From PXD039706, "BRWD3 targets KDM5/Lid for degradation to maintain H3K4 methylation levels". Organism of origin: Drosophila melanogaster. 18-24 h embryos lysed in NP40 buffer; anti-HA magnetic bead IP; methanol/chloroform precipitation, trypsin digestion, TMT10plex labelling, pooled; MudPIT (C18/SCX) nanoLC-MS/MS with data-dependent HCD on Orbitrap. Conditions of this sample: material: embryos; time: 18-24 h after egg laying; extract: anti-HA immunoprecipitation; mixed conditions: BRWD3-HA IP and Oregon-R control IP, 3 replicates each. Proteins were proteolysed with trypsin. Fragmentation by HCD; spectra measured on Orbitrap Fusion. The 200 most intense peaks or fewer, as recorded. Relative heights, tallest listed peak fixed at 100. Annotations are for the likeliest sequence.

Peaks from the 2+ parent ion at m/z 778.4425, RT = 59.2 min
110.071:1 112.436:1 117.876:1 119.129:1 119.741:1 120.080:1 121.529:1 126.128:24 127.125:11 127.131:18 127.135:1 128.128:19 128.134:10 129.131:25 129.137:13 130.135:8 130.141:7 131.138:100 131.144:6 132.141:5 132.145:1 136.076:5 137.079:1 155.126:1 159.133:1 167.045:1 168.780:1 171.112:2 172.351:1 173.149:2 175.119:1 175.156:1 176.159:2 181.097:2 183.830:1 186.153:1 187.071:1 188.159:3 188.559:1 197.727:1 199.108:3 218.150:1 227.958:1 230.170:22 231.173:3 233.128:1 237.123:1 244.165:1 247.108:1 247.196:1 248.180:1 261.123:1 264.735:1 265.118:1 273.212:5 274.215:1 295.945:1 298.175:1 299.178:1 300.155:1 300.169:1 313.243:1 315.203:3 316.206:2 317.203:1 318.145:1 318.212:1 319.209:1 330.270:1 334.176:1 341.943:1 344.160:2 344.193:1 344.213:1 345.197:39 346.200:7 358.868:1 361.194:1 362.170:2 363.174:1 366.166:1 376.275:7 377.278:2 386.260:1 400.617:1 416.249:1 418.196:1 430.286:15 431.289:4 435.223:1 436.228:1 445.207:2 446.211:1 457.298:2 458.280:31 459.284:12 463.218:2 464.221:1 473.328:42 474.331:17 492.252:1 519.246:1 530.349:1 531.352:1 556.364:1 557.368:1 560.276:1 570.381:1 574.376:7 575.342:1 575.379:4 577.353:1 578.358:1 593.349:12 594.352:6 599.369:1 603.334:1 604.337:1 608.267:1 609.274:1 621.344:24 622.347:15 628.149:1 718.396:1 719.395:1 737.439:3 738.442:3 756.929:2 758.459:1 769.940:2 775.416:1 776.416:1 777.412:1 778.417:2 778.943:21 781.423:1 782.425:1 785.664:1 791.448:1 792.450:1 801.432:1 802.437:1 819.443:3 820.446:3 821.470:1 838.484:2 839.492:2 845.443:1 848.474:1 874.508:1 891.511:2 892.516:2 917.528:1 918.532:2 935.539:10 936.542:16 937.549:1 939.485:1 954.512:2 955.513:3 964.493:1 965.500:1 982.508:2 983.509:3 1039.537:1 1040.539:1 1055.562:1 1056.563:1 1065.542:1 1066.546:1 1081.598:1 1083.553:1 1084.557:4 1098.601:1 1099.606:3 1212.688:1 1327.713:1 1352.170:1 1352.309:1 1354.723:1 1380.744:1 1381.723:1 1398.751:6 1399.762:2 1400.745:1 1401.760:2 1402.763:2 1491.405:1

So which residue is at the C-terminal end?
Lysine, written K.

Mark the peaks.
376.28 y1; 473.33 y2; 574.38 y3; 737.44 y4; 838.48 y5; 935.54 y6; 1098.60 y7; 345.20 b1; 458.28 b2; 621.34 b3; 718.40 b4; 819.44 b5; 982.51 b6; 1083.55 b7; 556.36 y3-H2O; 917.53 y6-H2O; 603.33 b3-H2O; 801.43 b5-H2O; 964.49 b6-H2O; 1065.54 b7-H2O; 317.20 a1; 430.29 a2; 593.35 a3; 791.45 a5; 954.51 a6; 1055.56 a7; 171.11 PT-CO internal; 181.10 PT-H2O internal; 199.11 PT internal; 233.13 YP-CO internal; 237.12 TY-CO internal; 247.11 TY-H2O internal; 261.12 YP internal; 265.12 TY internal; 344.16 YPT-H2O internal; 362.17 YPT internal; 366.17 TYT internal; 463.22 PTYT internal; 136.08 imm. Y; 230.17 cleaved tag; 126.13 reporter; 127.13 reporter; 127.13 reporter; 127.14 reporter; 128.13 reporter; 128.13 reporter; 129.13 reporter; 129.14 reporter; 130.14 reporter; 130.14 reporter; 131.14 reporter; 131.14 reporter; 132.14 reporter M+1; 137.08 imm. Y M+1; 231.17 cleaved tag M+1; 346.20 b1 M+1; 363.17 YPT internal M+1; 377.28 y1 M+1; 431.29 a2 M+1; 459.28 b2 M+1; 464.22 PTYT internal M+1; 474.33 y2 M+1; 575.38 y3 M+1; 594.35 a3 M+1; 604.34 b3-H2O M+1; 622.35 b3 M+1; 719.40 b4 M+1; 738.44 y4 M+1; 802.44 b5-H2O M+1; 839.49 y5 M+1; 1056.56 a7 M+1

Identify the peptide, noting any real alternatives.
[TMT6plex]-DLYPTYTPK[TMT6plex]
Confidence in the match: high

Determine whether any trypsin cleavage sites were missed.
None present.

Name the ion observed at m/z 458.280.
m/z: 458.280 | Ion: b2 | Description: the first 2 residues (DL), charge 1+

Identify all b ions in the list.
b1, b2, b3, b4, b5, b6 and b7.